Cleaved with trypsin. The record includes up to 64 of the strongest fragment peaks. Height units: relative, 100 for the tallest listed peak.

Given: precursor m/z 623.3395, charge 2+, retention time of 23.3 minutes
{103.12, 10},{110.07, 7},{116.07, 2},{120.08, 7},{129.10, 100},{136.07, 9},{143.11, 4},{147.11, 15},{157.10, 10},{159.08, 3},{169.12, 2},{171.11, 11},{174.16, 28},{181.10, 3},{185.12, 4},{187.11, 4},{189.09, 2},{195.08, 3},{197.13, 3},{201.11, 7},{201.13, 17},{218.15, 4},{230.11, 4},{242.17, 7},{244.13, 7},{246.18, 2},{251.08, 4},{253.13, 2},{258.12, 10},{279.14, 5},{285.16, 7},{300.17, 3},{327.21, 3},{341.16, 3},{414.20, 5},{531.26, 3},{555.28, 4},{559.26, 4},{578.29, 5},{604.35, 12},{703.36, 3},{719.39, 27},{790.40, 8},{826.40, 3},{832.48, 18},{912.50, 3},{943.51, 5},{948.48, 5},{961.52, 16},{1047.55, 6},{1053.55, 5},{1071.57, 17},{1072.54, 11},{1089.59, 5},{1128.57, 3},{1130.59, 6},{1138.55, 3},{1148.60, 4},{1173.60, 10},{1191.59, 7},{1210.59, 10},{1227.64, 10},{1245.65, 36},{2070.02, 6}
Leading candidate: GVQEIDGSLTVK 99%
PTMs: none; Chemical formula: C53H92N14O20; Theoretical neutral mass: 1244.6612 Da; Precursor error: +2.6 ppm; Cleavages seen: 6 of 11; Termini: one end was not made by the enzyme
Peak assignments:
* 147.11 = y1
* 246.18 = y2
* 719.39 = y7
* 832.48 = y8
* 961.52 = y9
* 1089.59 = y10
* 285.16 = b3
* 414.20 = b4
* 943.51 = y9-H2O
* 1071.57 = y10-H2O
* 1072.54 = y10-NH3
* 129.10 = a2